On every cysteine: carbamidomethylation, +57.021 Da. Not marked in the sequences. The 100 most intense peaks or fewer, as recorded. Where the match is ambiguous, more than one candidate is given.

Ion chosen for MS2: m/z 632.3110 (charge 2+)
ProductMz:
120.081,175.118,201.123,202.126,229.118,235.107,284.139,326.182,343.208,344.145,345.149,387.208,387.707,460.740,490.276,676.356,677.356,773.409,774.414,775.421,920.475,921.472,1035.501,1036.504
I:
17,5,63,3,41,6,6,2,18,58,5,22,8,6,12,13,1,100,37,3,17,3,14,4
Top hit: DLDFPWFPAR
Probability: 0.99
Alternative assignments: none found
Modified residues: none
Elemental formula: C62H82N14O15
Calculated mass: 1262.6084 Da
Error: -0.8 ppm
Bonds covered: 7 of 9
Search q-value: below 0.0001
Taxon: Pseudomonas putida
Observed mass: 1262.607 Da
Order not shown by the fragments: D1-L2, P8-A9
Matched peaks: 175.12: y_1, 343.21: y_3, 490.28: y_4, 676.36: y_5, 773.41: y_6, 387.21: y_6^2, 920.48: y_7, 460.74: y_7^2, 1035.50: y_8, 229.12: b_2, 344.15: b_3, 326.18: y_3-NH3, 201.12: a_2, 284.14: int(PW), 120.08: imm(F), 202.13: a_2 M+1, 345.15: b_3 M+1, 387.71: y_6^2 M+1, 677.36: y_5 M+1, 774.41: y_6 M+1, 775.42: y_6 M+2, 921.47: y_7 M+1, 1036.50: y_8 M+1

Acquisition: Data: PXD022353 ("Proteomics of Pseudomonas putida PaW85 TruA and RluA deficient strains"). Biological source: Pseudomonas putida KT2440. The sample: strain: PaW85 (KT2440 isogenic); material: whole cells; genotype: truA deletion; medium: M9 glucose + casamino acids; time: mid-log phase. Enzyme: trypsin. Instrument used: LTQ Orbitrap XL.